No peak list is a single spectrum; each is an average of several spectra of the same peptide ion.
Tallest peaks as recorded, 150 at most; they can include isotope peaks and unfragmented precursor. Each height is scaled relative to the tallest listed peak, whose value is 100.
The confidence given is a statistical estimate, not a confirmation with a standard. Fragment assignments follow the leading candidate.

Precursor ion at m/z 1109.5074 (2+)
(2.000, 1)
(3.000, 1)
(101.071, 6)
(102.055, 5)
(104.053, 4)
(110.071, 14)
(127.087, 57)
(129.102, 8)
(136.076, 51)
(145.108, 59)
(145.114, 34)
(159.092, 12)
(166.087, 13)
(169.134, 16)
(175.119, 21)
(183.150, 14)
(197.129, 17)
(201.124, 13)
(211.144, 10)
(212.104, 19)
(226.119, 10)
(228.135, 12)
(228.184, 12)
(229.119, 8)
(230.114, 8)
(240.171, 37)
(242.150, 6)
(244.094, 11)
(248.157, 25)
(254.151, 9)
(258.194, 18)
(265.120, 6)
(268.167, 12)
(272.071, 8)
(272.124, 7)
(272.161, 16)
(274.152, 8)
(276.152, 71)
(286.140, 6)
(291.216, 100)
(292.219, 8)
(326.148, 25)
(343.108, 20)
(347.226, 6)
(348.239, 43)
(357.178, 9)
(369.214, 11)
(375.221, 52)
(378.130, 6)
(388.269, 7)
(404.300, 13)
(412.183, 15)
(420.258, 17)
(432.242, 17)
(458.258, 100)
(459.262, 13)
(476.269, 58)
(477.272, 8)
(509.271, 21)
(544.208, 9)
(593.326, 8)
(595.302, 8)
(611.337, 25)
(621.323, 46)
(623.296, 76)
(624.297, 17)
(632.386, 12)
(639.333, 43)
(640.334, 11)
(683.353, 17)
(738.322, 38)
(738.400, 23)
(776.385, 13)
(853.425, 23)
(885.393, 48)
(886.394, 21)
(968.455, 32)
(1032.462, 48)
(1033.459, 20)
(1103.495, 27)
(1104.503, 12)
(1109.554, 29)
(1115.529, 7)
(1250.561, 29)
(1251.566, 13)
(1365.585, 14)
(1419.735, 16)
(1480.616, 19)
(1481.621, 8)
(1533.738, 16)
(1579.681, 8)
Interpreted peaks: 291.216 y1 +K(itraq4); 348.239 y2 +G; 623.296 y4 +DC(cam); 738.322 y5 +D; 885.393 y6 +F; 1032.462 y7 +F; 1103.495 y8 +A; 1250.561 y9 +F; 1365.585 y10 +D; 1480.616 y11 +D; 1579.681 y12 +V; 276.152 b1 +(itraq4)-M; 375.221 b2 +V; 476.269 b3 +T; 639.333 b4 +Y; 738.400 b5 +V; 853.425 b6 +D; 968.455 b7 +D; 1115.529 b8 +F; 458.258 b3-H2O; 621.323 b4-H2O; 248.157 a1; 347.226 a2; 611.337 a4; 201.124 internal-VT; 265.120 internal-TY; 378.130 internal-DDF; 104.053 immonium M; 136.076 immonium Y; 145.108 whole tag; 292.219 y1 iso1; 459.262 b3-H2O iso1; 477.272 b3 iso1; 624.297 y4 iso1; 640.334 b4 iso1; 886.394 y6 iso1; 1033.459 y7 iso1; 1104.503 y8 iso1; 1251.566 y9 iso1; 1481.621 y11 iso1
Best hit: (itraq4)-MVTYVDDFAFFDDC(cam)GK(itraq4) (secure)
Formula: C95[13C]6H144N20[15N]2O30S2
Calculated monoisotopic mass: 2217.0002 Da
Explained intensity: 63%
Bonds covered: 14 of 15
Order not fixed by the main ion series: D13-C14

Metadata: Taxon: Plasmodium falciparum. Ion dissociation was performed by HCD.